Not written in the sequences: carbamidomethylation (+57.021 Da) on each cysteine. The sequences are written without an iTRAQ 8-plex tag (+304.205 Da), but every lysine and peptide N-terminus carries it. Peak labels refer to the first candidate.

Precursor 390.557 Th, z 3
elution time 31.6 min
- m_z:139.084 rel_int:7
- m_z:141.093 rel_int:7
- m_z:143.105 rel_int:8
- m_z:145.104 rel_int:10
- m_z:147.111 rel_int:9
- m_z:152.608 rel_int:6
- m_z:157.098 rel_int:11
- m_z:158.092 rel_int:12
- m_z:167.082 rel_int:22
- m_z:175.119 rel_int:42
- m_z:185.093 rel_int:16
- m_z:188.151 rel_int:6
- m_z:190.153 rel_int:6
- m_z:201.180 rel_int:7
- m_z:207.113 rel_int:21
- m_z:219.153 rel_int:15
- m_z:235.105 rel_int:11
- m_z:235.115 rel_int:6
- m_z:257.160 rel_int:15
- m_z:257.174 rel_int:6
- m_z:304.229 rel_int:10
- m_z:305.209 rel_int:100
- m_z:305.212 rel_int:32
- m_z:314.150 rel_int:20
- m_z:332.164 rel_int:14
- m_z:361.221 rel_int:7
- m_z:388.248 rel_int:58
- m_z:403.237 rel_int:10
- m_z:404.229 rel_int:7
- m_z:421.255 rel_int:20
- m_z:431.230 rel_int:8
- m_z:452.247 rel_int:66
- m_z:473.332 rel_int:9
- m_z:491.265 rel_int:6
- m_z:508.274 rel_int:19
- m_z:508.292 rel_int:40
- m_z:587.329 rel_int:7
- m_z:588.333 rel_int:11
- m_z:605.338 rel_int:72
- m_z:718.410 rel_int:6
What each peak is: [(175.119, "y1+"), (421.255, "y3+"), (508.292, "y4+"), (605.338, "y5+"), (452.247, "b1+"), (158.092, "y1-NH3+"), (257.160, "y2-NH3+"), (404.229, "y3-NH3+"), (491.265, "y4-NH3+"), (587.329, "y5-H2O+"), (431.230, "internal PSFV"), (305.212, "intact tag")]
Best hit: M[Oxidation]LPSFVR
Probability: 99%
Close rivals: none found
PTMs: oxidation on M1
Intensity explained: 43%
Backbone bonds with an ion: 5 of 6
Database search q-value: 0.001
From protein: hexokinase (HK1, A0ABI7Y7U3)
Taxon: Felis catus
Precursor neutral mass: 1168.649 Da
Residues whose order the peaks leave open: F5-V6

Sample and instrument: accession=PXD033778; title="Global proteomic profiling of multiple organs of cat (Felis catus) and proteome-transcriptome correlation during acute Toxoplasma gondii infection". The sample under study is from Felis catus. Sample conditions: time: 7 days post-infection. enzyme=trypsin. Note that the instrument was TripleTOF 5600.